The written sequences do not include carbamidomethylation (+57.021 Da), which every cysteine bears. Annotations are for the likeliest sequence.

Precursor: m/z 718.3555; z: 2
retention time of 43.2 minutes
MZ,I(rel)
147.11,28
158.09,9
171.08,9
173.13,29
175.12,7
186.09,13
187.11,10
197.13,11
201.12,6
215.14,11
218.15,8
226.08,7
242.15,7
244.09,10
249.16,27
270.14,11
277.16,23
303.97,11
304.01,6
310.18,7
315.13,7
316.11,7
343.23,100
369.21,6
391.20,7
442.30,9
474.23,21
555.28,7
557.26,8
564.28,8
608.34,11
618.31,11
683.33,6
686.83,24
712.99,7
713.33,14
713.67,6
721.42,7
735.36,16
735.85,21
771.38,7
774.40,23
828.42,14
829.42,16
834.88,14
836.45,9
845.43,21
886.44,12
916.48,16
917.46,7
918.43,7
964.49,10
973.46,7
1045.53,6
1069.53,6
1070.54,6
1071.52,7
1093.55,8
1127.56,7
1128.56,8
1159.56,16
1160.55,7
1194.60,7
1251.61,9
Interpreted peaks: 147.11 is y1, 201.12 is y2-NH3, 218.15 is y2, 242.15 is internal-VAA, 249.16 is a2, 277.16 is b2, 315.13 is internal-NEA, 391.20 is b3, 618.31 is y6, 774.40 is y8, 828.42 is y9-NH3, 845.43 is y9, 916.48 is y10, 1045.53 is y11, 1071.52 is b11-H2O, 1159.56 is y12
Best candidate: YLNEAAGVAAEEAK
Probability correct: 99%
Elemental formula: C62H98N16O23; Error: -1.8 ppm; Explained intensity: 28%; Cleavages seen: 8 of 13; Observed mass: 1434.696 Da; Order not fixed by the main ion series: Y1-L2, G7-V8, A9-E12
Probably mixed in: NAGTEQDLGIQYK (2+), giving 186.09 is b2, 310.18 is y2, 608.34 is y5, 721.42 is y6, 836.45 is y7, 1093.55 is y9, 1194.60 is y10

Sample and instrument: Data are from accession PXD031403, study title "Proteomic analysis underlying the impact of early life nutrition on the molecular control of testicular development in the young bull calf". Source species: Bos taurus. Sample details: material: testes parenchyma. The proteins had been digested by trypsin. Instrument and fragmentation method: Q Exactive, HCD.